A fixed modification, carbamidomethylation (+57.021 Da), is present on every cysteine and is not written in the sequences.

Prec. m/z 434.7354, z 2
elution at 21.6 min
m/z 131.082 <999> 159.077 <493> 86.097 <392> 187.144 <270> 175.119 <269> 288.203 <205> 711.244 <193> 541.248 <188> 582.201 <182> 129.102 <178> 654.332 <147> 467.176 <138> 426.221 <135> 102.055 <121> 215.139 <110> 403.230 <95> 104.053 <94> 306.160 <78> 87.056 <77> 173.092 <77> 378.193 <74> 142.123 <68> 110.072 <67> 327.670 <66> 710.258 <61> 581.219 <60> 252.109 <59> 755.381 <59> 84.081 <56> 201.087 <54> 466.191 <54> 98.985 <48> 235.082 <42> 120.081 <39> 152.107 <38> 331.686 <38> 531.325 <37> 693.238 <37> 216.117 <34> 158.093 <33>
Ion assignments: y1+ +R (175.12) | y3+ +NH (426.22) | y4+ +D (541.25) | y5+ +I (654.33) | y5++ (327.67) | y6+ +T (755.38) | y6++ (378.19) | b2+ +LT (215.14) | y1-NH3+ (158.09) | a2+ (187.14) | immonium L/I (86.10) | immonium N (87.06) | immonium H (110.07)
Sequence: LTIDNHR (prob. 0.99)
Modified residues: none
Elemental formula: C36H61N13O12
Calculated mass: 867.4563 Da
Precursor error: -0.0 ppm
Protein match: Uncharacterized protein (Esi_0067_0079, D7G5T2)
Protein positions: 80-86
Residues the ladder does not order: N5-H6

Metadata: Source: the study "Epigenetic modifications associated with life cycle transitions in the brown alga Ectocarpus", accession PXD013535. This sample is of Ectocarpus siliculosus origin. Proteolytic enzyme: trypsin. Spectra were recorded on Q Exactive HF-X using HCD fragmentation.